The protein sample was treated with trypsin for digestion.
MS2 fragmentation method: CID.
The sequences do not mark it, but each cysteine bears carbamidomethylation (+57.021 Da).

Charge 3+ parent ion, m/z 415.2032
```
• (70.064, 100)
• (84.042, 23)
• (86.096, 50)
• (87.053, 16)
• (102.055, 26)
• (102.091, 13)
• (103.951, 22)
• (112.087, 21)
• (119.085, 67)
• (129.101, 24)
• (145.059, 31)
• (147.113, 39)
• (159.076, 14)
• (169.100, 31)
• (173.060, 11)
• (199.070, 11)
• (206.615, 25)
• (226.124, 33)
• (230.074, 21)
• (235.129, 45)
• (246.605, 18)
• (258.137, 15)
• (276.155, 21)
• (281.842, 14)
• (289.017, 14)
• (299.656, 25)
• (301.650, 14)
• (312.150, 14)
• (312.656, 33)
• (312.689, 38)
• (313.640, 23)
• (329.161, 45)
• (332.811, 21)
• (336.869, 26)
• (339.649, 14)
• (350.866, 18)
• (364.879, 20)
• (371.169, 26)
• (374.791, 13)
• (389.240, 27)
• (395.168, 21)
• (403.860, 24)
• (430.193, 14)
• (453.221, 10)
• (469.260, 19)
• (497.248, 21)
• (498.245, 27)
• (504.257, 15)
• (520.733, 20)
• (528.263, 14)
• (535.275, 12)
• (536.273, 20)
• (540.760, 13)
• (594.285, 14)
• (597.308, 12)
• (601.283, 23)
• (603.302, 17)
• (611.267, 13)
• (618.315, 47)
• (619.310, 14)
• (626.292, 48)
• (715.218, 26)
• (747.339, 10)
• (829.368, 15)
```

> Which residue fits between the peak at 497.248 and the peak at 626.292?
They sit 129.044 apart, and that matches glutamate (E) (residue mass 129.043).

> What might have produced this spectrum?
{"GDRPAENDLEK": "99%"}

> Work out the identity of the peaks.
imm(P) at 70.064 | imm(L/I) at 86.096 | imm(E) at 102.055 | imm(R-17) at 112.087 | y1-18 at 129.101 | a2 at 145.059 | y1 at 147.113 | y2 at 276.155 | b3 at 329.161 | y3 at 389.240 | b5 at 497.248 | y4 at 504.257 | y9^2 at 536.273 | y5-17 at 601.283 | y5 at 618.315 | b6 at 626.292 | y6 at 747.339

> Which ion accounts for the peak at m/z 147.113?
The identity of the m/z 147.113 peak is y1: the last residue (K), charge 1+.